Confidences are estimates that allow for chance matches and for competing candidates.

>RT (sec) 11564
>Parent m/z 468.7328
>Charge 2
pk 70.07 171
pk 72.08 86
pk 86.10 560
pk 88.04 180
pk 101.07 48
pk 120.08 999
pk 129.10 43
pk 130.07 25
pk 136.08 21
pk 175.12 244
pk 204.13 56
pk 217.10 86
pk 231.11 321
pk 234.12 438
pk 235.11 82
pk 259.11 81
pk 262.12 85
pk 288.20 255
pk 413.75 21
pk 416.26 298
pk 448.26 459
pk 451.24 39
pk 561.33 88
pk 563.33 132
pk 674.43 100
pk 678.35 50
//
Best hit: [-17.0265]-QFDFQLR
Reliability: confident
Mods: cyclisation to pyroglutamate on the N-terminus
Molecular formula: C44H61N11O12
Calculated mass: 935.4501 Da
Precursor mass error: +1.0 ppm
Intensity explained: 64%
Bonds covered: 5 of 6
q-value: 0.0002
Species: Pseudomonas putida
Neutral mass: 935.451 Da
Residues whose order the peaks leave open: Q1-F2
Assignments: 86.10 is L/I immonium | 88.04 is D immonium | 101.07 is Q immonium | 120.08 is F immonium | 175.12 is y1 | 231.11 is a2 | 259.11 is b2 | 288.20 is y2 | 416.26 is y3 | 563.33 is y4 | 678.35 is y5

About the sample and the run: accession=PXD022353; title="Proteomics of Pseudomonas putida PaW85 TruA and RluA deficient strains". The sample was sourced from Pseudomonas putida KT2440. Recorded for this sample: strain: PaW85 (KT2440 isogenic); material: whole cells; genotype: rluA deletion; medium: M9 glucose + casamino acids; time: mid-log phase. Proteins were cut into peptides with trypsin. Instrument used: LTQ Orbitrap XL.